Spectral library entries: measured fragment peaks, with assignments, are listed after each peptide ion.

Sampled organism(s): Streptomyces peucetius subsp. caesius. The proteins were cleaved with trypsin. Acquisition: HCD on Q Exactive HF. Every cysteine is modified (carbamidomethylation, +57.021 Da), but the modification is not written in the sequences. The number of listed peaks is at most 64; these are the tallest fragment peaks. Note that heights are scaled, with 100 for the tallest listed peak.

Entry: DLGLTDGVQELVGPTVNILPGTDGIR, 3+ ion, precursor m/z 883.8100
```
"199.108","3.22" <internal-PT>
"200.139","4.69" <internal-VQ-CO>
"201.123","14.40" <a2>
"214.119","2.95" <internal-VN>
"228.135","5.18" <internal-VQ>
"229.118","9.55" <b2>
"238.119","13.90" <internal-GPT-H2O>
"256.129","7.45" <internal-GPT>
"258.106","4.50" <internal-QE>
"280.166","2.93"
"286.140","24.48" <b3>
"301.506","2.61"
"309.192","3.00"
"327.202","4.59" <internal-VNI>
"337.186","6.37"
"345.224","32.42" <y3>
"358.189","5.41" <y7(2+)>
"369.178","2.65"
"371.230","3.18" <a4>
"399.225","5.53" <b4>
"412.221","5.27" <internal-PTVN>
"451.231","3.28"
"469.242","7.10"
"470.252","3.48"
"500.271","3.78" <b5>
"525.296","2.81"
"561.295","3.19" <y5>
"565.297","3.56"
"582.328","8.46"
"597.285","2.41" <b6-H2O>
"618.321","8.41" <y6>
"654.312","2.86" <b7-H2O>
"654.818","2.94"
"655.328","3.81"
"672.323","2.93" <b7>
"681.393","2.69"
"697.365","2.59" <y7-H2O>
"698.347","3.00" <y7-NH3>
"715.373","100.00" <y7>
"725.358","2.97"
"741.382","2.58"
"743.368","3.17"
"753.371","4.35" <b8-H2O>
"771.389","6.95" <b8>
"810.443","3.39" <y8-H2O>
"828.456","39.11" <y8>
"830.455","3.14"
"881.429","3.26" <b9-H2O>
"899.441","2.63" <b9>
"941.544","12.22" <y9>
"942.529","4.71"
"1010.474","3.72" <b10-H2O>
"1028.490","7.54" <b10>
"1055.580","23.84" <y10>
"1123.554","3.01" <b11-H2O>
"1141.570","4.28" <b11>
"1154.652","4.67" <y11>
"1222.629","3.87" <b12-H2O>
"1223.618","3.42" <b12-NH3>
"1240.646","5.16" <b12>
"1308.629","3.53"
"1352.752","5.71" <y13>
"1409.772","9.17" <y14>
"1508.824","2.76" <y15>
```
Reliability: 99%

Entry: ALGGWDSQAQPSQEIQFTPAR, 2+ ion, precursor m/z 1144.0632
```
"157.133","2.34" <a2>
"159.092","7.51" <W immonium>
"175.119","8.84" <y1>
"185.129","2.08" <b2>
"216.098","2.12" <internal-SQ>
"261.156","1.92"
"287.134","2.02" <internal-SQA>
"298.191","1.99"
"301.130","5.92" <internal-GGW>
"301.520","3.89"
"302.112","2.42" <internal-WD>
"326.185","6.81" <y3-NH3>
"331.124","2.02" <internal-DSQ>
"343.209","26.95" <y3>
"344.169","1.91"
"372.168","3.20"
"386.215","2.04"
"400.230","2.55"
"402.162","2.16" <internal-DSQA>
"416.157","8.90" <internal-GGWD>
"442.189","2.37"
"444.258","14.76" <y4>
"457.256","7.77" <a5>
"485.249","4.46" <b5>
"529.239","4.17"
"555.268","2.95"
"584.374","5.28"
"591.325","9.30" <y5>
"600.280","5.18" <b6>
"613.235","1.91"
"631.245","1.92"
"683.331","2.31"
"687.311","2.34" <b7>
"704.337","2.12"
"719.388","13.75" <y6>
"780.335","2.30"
"797.360","2.70" <b8-H2O>
"815.366","2.79" <b8>
"832.473","9.64" <y7>
"868.387","2.54" <b9-H2O>
"886.410","5.03" <b9>
"903.440","1.88"
"961.510","6.17" <y8>
"996.444","3.19" <b10-H2O>
"1014.463","3.74" <b10>
"1089.557","2.89" <y9>
"1176.594","4.12" <y10>
"1229.638","2.35"
"1255.636","4.10" <y11-H2O>
"1256.637","5.16" <y11-NH3>
"1273.655","100.00" <y11>
"1275.001","2.46"
"1383.688","3.00" <y12-H2O>
"1384.687","8.40" <y12-NH3>
"1401.715","18.43" <y12>
"1403.704","2.34"
"1466.772","2.02"
"1472.751","21.91" <y13>
"1583.778","2.19" <y14-NH3>
"1600.822","5.41" <y14>
"1601.794","3.57"
"1687.833","6.11" <y15>
"1802.877","6.16" <y16>
"1803.850","6.08"
```
Reliability: 99%

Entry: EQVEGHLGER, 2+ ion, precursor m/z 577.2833
```
"80.765","6.44"
"84.045","35.45" <E-H2O immonium>
"84.081","18.15"
"86.097","7.34" <L/I immonium>
"87.126","7.26"
"91.175","6.96"
"102.055","28.71" <a1>
"105.177","6.75"
"110.072","42.50" <H immonium>
"122.606","6.15"
"129.066","58.54"
"129.103","7.83"
"132.807","7.88"
"147.076","35.86"
"147.113","11.16"
"147.273","6.86"
"147.635","7.06"
"151.947","7.19"
"175.119","31.98" <y1>
"212.103","11.79"
"218.150","11.82"
"223.073","9.44"
"224.635","25.51"
"237.727","6.49"
"240.098","84.86" <b2-H2O>
"241.081","13.71" <b2-NH3>
"258.109","56.10" <b2>
"288.773","7.12"
"294.143","8.36"
"301.517","15.08"
"306.666","7.53"
"311.172","17.76"
"334.677","13.48" <y6(2+)>
"339.168","21.61" <b3-H2O>
"346.000","8.50"
"355.071","13.01"
"357.180","9.22" <b3>
"361.184","60.79" <y3>
"390.197","10.82" <y7-H2O(2+)>
"448.734","9.09" <y8(2+)>
"474.270","37.13" <y4>
"504.253","14.07" <y9-NH3(2+)>
"559.771","13.23"
"568.284","12.40" <parent-H2O(2+)>
"611.325","26.93" <y5>
"612.317","10.06"
"668.348","100.00" <y6>
"733.430","9.14"
"779.379","17.52" <y7-H2O>
"797.387","73.10" <y7>
"896.463","61.57" <y8>
```
Reliability: 99%